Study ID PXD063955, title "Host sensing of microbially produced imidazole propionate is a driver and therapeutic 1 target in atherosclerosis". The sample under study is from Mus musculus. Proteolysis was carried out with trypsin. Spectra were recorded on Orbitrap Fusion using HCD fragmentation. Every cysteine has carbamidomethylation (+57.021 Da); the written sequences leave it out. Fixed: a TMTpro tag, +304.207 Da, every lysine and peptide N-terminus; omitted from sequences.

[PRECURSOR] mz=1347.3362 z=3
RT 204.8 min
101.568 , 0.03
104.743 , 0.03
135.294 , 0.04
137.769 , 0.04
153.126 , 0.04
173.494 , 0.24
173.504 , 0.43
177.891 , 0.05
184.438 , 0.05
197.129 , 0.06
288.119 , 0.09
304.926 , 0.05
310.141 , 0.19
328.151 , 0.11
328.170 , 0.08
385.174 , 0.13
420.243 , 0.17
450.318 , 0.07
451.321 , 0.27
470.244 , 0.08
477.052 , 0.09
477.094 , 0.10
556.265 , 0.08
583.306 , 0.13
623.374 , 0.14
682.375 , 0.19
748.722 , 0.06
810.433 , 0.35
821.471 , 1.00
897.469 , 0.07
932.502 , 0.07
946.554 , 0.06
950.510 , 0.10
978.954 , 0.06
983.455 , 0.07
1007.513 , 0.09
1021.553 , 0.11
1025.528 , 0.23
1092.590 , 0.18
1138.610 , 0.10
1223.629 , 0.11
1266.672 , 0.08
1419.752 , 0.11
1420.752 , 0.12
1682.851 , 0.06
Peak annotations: 821.471 [y5], 810.433 [b4], 451.321 [y1], 1025.528 [b6], 682.375 [b3], 310.141 [internal PET-H2O], 1092.590 [y8], 420.243 [b1], 623.374 [y3], 583.306 [b2], 385.174 [internal PSEA], 1420.752 [y11+i], 1419.752 [y11], 1021.553 [y7], 328.151 [internal PET], 1223.629 [y9], 950.510 [y6], 1138.610 [b7], 1007.513 [b6-H2O], 288.119 [internal SEA], 328.170 [internal PVM], 556.265 [internal PETVE], 1266.672 [b8], 470.244 [internal PVMAA], 897.469 [b5], 932.502 [y6-H2O], 197.129 [internal PV]
Candidate: DYVQSQLQGSEAAPETVEPSEAPVMAAEPTGDK
Conf.: 99%
Modifications: only the fixed ones
Formula: C161[13C]14H277N39[15N]4O63S
Theoretical neutral mass: 4038.9865 Da
Precursor error: +0.1 ppm
Intensity explained: 74%
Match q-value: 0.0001
Protein match: Thioredoxin domain-containing protein 5 (Txndc5, Q91W90)